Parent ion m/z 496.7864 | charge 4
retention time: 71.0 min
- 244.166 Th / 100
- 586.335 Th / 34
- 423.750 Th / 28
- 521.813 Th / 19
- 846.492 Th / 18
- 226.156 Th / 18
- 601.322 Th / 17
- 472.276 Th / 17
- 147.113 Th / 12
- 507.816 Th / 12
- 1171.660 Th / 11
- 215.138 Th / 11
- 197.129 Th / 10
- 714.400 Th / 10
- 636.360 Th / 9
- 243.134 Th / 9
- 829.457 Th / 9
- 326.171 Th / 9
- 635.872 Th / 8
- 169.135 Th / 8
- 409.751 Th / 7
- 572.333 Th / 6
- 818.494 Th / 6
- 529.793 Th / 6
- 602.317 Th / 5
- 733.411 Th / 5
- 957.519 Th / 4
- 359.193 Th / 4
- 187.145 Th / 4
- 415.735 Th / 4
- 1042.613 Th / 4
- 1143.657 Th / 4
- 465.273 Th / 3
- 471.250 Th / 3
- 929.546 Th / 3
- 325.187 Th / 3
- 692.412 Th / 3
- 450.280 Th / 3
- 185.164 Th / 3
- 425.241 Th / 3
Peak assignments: {"147.113": "y1", "187.145": "a2", "197.129": "b2-18", "215.138": "b2", "226.156": "y2-18", "243.134": "int. LE", "244.166": "y2", "325.187": "b3-18", "326.171": "b3-17", "359.193": "y3", "423.750": "b7(2+)", "425.241": "int. PVEV", "472.276": "y4", "521.813": "b9(2+)", "586.335": "b10(2+)", "601.322": "y5", "635.872": "b11(2+)", "636.360": "b5", "692.412": "b12(2+)", "714.400": "y6", "733.411": "b6", "829.457": "b7-17", "846.492": "b7", "1042.613": "b9", "1143.657": "a10", "1171.660": "b10"}
Suggested sequence: ITQHRPLPVEVLELDPK
Est. probability: 0.99
Runners-up: none
PTMs: none
Monoisotopic mass: 1983.1153 Da
Explained intensity: 84%
Bond coverage: 12 of 16
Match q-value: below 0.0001
From protein: Pyruvate oxidase (spxB, Q54970)
Protein's organism: Streptococcus pneumoniae
Precursor neutral mass: 1983.116 Da

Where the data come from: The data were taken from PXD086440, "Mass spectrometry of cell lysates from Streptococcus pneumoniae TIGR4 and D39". Organisms in this study: Streptococcus pneumoniae TIGR4 and Streptococcus pneumoniae D39. Proteins were proteolysed with trypsin. Which instrument? Q Exactive HF.